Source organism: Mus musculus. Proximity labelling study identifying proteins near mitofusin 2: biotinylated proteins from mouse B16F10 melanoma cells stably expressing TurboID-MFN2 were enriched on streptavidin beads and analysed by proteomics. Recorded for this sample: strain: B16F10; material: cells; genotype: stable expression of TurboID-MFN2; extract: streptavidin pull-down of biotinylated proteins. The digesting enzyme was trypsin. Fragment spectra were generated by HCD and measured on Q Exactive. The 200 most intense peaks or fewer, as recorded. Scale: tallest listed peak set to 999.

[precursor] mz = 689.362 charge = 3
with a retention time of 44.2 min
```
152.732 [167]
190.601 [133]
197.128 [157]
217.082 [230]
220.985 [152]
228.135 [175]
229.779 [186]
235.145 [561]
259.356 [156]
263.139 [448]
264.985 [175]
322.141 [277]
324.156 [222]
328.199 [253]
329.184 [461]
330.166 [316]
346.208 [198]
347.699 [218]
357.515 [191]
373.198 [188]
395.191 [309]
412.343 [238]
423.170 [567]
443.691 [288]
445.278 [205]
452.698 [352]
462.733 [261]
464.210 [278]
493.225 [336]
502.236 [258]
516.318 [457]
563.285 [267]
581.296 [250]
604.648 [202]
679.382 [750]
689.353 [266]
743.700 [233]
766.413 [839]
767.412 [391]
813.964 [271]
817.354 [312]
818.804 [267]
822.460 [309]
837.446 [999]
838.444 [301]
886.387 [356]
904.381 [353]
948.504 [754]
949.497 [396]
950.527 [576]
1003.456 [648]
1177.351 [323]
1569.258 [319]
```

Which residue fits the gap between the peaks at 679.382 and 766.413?
The two peaks differ by 87.031; this matches serine (S), residue mass 87.032.

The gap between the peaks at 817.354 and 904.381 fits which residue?
The gap amounts to 87.027; the matching residue is serine (S) at residue mass 87.032.

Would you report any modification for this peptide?
Yes, it is modified: carbamidomethylation on C3.

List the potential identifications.
VYC[Carbamidomethyl]PPEASVLLASYAVQAK (0.99)

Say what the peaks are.
y8: 837.446
y7: 766.413
y6: 679.382
b9: 1003.456
y9: 950.527
b3: 423.170
a2: 235.145
y3-NH3: 329.184
y5: 516.318
b2: 263.139
y7 isotope: 767.412
b8-H2O: 886.387
b8: 904.381
b7: 817.354
int(PPEA): 395.191
y16^2+: 822.460
y8 isotope: 838.444
int(ASY): 322.141
y3-H2O: 328.199
int(PPEASV): 581.296
int(PPE): 324.156
y4: 445.278
y3: 346.208
int(VQ): 228.135

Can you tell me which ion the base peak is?
The m/z 837.446 peak is y8, meaning the last 8 residues (ASYAVQAK), charge 1+.

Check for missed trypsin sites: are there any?
No, none.

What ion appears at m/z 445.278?
m/z 445.278 corresponds to y4, i.e. the last 4 residues (VQAK), charge 1+.